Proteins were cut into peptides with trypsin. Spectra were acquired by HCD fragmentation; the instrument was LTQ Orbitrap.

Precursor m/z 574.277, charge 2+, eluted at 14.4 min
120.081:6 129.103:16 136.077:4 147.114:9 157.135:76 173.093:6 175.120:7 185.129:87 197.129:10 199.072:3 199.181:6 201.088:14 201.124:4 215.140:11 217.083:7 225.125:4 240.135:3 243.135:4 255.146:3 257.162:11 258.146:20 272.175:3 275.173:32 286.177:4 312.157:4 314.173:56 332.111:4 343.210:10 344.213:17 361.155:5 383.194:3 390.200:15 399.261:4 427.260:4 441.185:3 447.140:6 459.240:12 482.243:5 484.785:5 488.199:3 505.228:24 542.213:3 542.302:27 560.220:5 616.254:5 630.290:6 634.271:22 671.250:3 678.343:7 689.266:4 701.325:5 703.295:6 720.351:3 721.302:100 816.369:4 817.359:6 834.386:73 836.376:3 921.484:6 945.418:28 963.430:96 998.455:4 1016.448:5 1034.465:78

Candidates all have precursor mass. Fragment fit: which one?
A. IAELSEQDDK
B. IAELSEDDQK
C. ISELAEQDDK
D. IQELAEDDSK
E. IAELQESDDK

Answer: B
A count of matched b and y ions gives 11 for A, 13 for B, 5 for C, 2 for D and 9 for E.

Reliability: 0.99
What each peak is: 147.114 (y1); 275.173 (y2); 390.200 (y3); 505.228 (y4); 634.271 (y5); 721.302 (y6); 361.155 (y6 2+); 834.386 (y7); 963.430 (y8); 1034.465 (y9); 185.129 (b2); 314.173 (b3); 427.260 (b4); 129.103 (y1-H2O); 257.162 (y2-H2O); 258.146 (y2-NH3); 488.199 (y4-NH3); 616.254 (y5-H2O); 703.295 (y6-H2O); 817.359 (y7-NH3); 945.418 (y8-H2O); 157.135 (a2); 286.177 (a3); 399.261 (a4); 173.093 (AE-CO internal); 199.072 (SE-H2O internal); 201.088 (AE internal); 201.124 (LS internal); 215.140 (EL-CO internal); 217.083 (SE internal); 225.125 (EL-H2O internal); 243.135 (EL internal); 332.111 (SED internal); 447.140 (SEDD internal)